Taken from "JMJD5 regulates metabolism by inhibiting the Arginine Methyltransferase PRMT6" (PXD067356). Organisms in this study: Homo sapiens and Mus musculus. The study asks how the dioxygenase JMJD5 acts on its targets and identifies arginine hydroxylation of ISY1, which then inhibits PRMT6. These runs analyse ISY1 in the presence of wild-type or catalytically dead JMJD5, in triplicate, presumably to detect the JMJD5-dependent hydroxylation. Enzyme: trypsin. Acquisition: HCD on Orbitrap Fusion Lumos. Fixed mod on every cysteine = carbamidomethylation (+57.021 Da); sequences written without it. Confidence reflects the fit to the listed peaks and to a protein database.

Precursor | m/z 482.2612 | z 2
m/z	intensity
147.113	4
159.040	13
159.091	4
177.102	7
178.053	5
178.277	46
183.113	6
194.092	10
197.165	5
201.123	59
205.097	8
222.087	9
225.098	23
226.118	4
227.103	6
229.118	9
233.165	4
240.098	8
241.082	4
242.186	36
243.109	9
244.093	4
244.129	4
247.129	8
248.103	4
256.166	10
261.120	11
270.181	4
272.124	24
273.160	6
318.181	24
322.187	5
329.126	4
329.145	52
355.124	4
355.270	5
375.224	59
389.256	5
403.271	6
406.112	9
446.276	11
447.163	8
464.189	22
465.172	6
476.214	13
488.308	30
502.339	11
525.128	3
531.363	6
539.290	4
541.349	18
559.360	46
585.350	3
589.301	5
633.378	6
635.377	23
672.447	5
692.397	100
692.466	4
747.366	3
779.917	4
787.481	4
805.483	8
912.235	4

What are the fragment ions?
{"159.040": "b_1", "177.102": "GF-CO internal", "205.097": "GF internal", "229.118": "y_2-H2O", "242.186": "IK internal", "244.129": "a_2", "247.129": "y_2", "272.124": "b_2", "318.181": "IGF internal", "329.145": "b_3", "355.270": "IKL internal", "375.224": "y_3", "389.256": "FIK internal", "446.276": "GFIK internal", "476.214": "b_4", "488.308": "y_4", "502.339": "FIKL internal", "589.301": "b_5", "635.377": "y_5", "692.397": "y_6", "805.483": "y_7"}

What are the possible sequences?
[Carbamyl]-DIGFIKLD, highly likely, 90%

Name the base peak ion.
m/z 692.397: y_6, the last 6 residues (GFIKLD), charge 1+.

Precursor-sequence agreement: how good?
The m/z should be 482.2609 in theory, so the error is +0.6 ppm.

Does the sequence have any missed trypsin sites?
After K6; 1 in total.

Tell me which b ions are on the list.
b1, b2, b3, b4 and b5.